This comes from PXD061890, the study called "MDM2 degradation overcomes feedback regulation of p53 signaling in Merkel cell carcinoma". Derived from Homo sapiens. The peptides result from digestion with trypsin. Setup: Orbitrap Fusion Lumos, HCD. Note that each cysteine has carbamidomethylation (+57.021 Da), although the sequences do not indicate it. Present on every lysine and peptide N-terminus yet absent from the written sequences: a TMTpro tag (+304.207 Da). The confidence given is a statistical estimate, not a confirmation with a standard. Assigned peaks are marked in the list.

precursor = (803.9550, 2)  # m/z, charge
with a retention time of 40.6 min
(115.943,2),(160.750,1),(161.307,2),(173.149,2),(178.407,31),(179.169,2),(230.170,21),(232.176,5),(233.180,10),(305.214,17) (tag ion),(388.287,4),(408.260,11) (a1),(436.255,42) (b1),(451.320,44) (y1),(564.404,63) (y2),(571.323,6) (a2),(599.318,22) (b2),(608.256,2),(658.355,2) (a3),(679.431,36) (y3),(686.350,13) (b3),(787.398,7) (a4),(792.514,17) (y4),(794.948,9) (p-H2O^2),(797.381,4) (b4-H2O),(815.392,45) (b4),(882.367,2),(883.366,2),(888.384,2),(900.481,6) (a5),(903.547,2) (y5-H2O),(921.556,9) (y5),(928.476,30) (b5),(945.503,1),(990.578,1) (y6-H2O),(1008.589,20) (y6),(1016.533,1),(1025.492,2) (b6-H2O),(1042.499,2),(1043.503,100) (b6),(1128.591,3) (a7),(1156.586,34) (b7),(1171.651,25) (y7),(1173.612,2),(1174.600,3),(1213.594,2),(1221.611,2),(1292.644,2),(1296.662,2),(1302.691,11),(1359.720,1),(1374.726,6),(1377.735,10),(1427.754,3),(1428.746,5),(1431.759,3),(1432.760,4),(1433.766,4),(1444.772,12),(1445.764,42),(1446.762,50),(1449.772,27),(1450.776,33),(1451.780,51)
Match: MYSEIDIK
Reliability: 99%
Runners-up: -
Modifications: only the fixed ones
Theoretical neutral mass: 1605.8933 Da
Error: +1.3 ppm
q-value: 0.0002
From protein: 116 kDa U5 small nuclear ribonucleoprotein component (EFTUD2, Q15029)
Position in protein: 647-654